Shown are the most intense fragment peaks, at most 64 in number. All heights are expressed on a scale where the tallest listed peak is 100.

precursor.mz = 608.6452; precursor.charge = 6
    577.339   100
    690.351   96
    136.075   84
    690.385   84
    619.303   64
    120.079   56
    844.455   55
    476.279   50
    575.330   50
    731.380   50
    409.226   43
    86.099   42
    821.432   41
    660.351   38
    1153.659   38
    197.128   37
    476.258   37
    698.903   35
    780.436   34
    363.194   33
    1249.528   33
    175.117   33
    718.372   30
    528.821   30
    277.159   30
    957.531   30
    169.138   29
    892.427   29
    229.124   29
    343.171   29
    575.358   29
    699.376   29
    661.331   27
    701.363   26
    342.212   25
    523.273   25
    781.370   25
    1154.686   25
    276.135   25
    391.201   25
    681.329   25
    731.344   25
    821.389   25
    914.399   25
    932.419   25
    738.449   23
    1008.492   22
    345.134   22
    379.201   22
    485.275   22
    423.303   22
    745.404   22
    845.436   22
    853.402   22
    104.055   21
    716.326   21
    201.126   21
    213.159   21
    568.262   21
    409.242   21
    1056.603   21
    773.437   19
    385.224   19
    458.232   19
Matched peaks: 86.099 -> Imm-L/I, 104.055 -> Imm-M, 120.079 -> Imm-F, 136.075 -> Imm-Y, 175.117 -> y1, 197.128 -> internal VP, 213.159 -> internal VL, 276.135 -> internal FQ, 277.159 -> b2, 385.224 -> y10^3, 391.201 -> b3, 409.226 -> y3, 523.273 -> y4, 577.339 -> y10^2, 619.303 -> b5, 690.385 -> y13-NH3^2, 698.903 -> y13^2, 701.363 -> b6-NH3, 718.372 -> b6, 731.380 -> y6, 780.436 -> y14^2, 844.455 -> y7, 957.531 -> y8, 1056.603 -> y9, 1153.659 -> y10
Peptide call: LYNLDVFQYELYNPMALYGSVPVLLAHNPHR
Confidence in the match: 0.90
Next best: none in contention
Mods: none
Calculated monoisotopic mass: 3645.8442 Da
Precursor error: -4.6 ppm
Share of listed intensity explained: 48%
Bond coverage: 14 of 30
Organism: Homo sapiens

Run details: Biological source: Homo sapiens. Sample conditions: material: induced pluripotent stem cells; strain: 32R1-P32. Proteins were proteolysed with trypsin. Instrument used: TripleTOF 5600.